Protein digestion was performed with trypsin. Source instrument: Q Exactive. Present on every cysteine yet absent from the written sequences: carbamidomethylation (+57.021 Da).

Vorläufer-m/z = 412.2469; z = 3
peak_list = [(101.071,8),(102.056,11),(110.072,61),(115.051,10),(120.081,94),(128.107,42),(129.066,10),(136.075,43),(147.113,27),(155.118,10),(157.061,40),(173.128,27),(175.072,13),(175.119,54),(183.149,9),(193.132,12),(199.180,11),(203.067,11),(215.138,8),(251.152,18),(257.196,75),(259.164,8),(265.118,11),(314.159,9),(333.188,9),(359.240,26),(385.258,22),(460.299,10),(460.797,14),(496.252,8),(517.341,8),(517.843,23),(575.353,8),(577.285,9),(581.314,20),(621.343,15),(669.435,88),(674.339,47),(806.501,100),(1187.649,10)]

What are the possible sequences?
SDLLHGVKPIR
P(correct): 0.99
Alternatives: none

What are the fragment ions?
110.072: imm(H); 175.072: a2; 175.119: y1; 193.132: y3++; 203.067: b2; 385.258: y3; 460.299: y8++; 669.435: y6; 806.501: y7

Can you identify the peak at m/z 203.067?
The peak at m/z 203.067 is assigned to b2, which represents the first 2 residues (SD), charge 1+.

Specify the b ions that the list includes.
b2.